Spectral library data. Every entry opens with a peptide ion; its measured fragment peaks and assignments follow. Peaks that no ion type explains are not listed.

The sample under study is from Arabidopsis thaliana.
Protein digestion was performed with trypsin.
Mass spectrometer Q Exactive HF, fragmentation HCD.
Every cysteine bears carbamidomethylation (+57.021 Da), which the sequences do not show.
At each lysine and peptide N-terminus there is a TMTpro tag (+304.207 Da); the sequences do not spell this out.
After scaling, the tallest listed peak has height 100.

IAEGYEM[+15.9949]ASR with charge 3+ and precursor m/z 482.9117
102.056 ... 11 imm E
112.088 ... 7 imm R-NH3
136.076 ... 47 imm Y
157.109 ... 3 y(1)-H2O
158.092 ... 16 y(1)-NH3
175.119 ... 100 y(1)
305.215 ... 18 whole tag
390.303 ... 4 a(1)
416.224 ... 4 y(4)-CH4SO
418.299 ... 13 b(1)
489.336 ... 7 b(2)
545.268 ... 6 y(5)-CH4SO
647.407 ... 5 a(4)
675.403 ... 5 b(4)
838.461 ... 7 b(5)
Confidence: 95%

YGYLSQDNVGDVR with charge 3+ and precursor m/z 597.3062
101.072 ... 6 imm Q
112.087 ... 3 imm R-NH3
136.076 ... 44 imm Y
158.092 ... 6 y(1)-NH3
175.119 ... 27 y(1)
183.113 ... 2 int. LS-H2O
198.088 ... 3 int. SQ-H2O
201.124 ... 3 int. LS
216.098 ... 10 int. SQ
230.077 ... 6 int. DN
244.093 ... 4 int. QD
257.160 ... 6 y(2)-NH3
272.124 ... 3 int. VGD
274.187 ... 100 y(2)
305.214 ... 10 whole tag
331.124 ... 4 int. SQD
389.214 ... 3 y(3)
429.209 ... 3 y(4)-NH3
440.281 ... 5 a(1)
446.236 ... 21 y(4)
468.278 ... 17 b(1)
525.300 ... 58 b(2)
545.305 ... 8 y(5)
642.319 ... 5 y(6)-NH3
659.347 ... 21 y(6)
660.367 ... 35 a(3)
688.362 ... 82 b(3)
757.353 ... 3 y(7)-NH3
773.450 ... 5 a(4)
774.374 ... 22 y(7)
801.446 ... 18 b(4)
870.463 ... 4 b(5)-H2O
885.408 ... 6 y(8)-NH3
888.479 ... 4 b(5)
902.430 ... 8 y(8)
989.462 ... 13 y(9)
Confidence: 99%

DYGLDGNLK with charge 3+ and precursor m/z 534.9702
136.076 ... 78 imm Y
305.214 ... 30 whole tag
420.241 ... 36 b(1)
451.320 ... 100 y(1)
555.309 ... 3 a(2)
564.404 ... 9 y(2)
583.305 ... 10 b(2)
640.326 ... 45 b(3)
725.414 ... 4 a(4)
753.410 ... 7 b(4)
868.435 ... 4 b(5)
Confidence: 99%